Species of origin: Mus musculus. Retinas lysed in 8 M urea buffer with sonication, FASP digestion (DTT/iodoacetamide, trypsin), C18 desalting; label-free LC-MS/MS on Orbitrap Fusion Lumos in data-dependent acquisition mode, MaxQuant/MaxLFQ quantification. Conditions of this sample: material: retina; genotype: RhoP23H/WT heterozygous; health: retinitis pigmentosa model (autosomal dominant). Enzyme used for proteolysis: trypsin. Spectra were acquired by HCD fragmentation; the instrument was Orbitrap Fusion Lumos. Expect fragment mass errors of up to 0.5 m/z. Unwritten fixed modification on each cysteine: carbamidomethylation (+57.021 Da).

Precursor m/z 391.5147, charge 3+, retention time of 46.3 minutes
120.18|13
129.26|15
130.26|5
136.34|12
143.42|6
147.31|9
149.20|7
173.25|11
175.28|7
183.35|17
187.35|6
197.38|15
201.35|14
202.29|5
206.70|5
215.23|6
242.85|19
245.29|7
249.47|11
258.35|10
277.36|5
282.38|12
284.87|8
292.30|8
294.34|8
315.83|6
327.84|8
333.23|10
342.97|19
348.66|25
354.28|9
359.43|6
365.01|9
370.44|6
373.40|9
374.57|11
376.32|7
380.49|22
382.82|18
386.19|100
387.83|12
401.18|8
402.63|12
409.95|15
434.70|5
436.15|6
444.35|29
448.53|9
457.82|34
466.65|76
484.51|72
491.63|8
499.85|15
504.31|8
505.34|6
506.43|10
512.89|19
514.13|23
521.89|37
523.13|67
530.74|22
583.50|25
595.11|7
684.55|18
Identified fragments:
ion	m/z
y1 +R	175.28
y3 +EP	401.18
y6²⁺ +GPE	342.97
y7²⁺ +S	386.19
b6²⁺	245.29
b11²⁺	499.85
Peptide candidates:
#1 EGAGSSGPEEPR - high
Chemical formula: C46H73N15O21
Precursor mass error: +10.0 ppm
Cleavages seen: 4 of 11
Protein: Bridging integrator 2 (Bin2, D3Z6Q9)
Position in protein: 459-470
Taxon: Mus musculus
Precursor neutral mass: 1171.522 Da
Order not fixed by the main ion series: E1-S5, G7-E9, E10-P11